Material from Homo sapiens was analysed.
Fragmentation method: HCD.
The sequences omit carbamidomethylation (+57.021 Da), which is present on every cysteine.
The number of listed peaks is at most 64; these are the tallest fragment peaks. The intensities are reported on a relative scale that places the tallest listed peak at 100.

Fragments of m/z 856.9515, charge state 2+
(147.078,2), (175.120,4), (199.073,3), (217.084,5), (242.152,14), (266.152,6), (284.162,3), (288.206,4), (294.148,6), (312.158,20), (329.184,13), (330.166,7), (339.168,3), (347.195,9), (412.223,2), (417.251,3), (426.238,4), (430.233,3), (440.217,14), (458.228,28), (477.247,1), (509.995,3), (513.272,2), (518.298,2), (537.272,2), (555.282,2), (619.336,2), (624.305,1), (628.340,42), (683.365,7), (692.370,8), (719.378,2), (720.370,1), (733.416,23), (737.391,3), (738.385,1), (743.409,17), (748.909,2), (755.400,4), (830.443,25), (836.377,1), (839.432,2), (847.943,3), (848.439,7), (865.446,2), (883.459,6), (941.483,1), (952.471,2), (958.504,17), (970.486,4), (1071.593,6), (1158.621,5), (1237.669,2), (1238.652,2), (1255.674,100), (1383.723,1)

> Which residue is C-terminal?
Arginine, written R.

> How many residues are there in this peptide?
It contains 15 residues.

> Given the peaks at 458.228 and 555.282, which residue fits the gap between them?
The two peaks differ by 97.054; this matches proline (P), residue mass 97.053.

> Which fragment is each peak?
175.12 y1
288.21 y2
417.25 y3
518.30 y4
743.41 y6
830.44 y7
958.50 y8
1071.59 y9
1158.62 y10
1255.67 y11
628.34 y11++
1383.72 y12
692.37 y12++
748.91 y13++
217.08 b2
330.17 b3
458.23 b4
555.28 b5
755.40 b7
883.46 b8
970.49 b9
941.48 y8-NH3
1237.67 y11-H2O
1238.65 y11-NH3
619.34 y11-H2O++
683.37 y12-H2O++
199.07 b2-H2O
312.16 b3-H2O
440.22 b4-H2O
537.27 b5-H2O
624.31 b6-H2O
737.39 b7-H2O
865.45 b8-H2O
430.23 a4
847.94 parent-H2O++
848.44 parent-NH3++
242.15 int(LQ)
329.18 int(SLQ)
426.24 int(SLQP)
513.27 int(PSLQS)

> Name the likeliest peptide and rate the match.
ESLQPSLQSPQTELR
Conf.: 0.99
Other contenders: none in contention

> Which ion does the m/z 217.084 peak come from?
The ion b2 gives the peak at m/z 217.084; it corresponds to the first 2 residues (ES), charge 1+.

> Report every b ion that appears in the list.
b2, b3, b4, b5, b7, b8 and b9.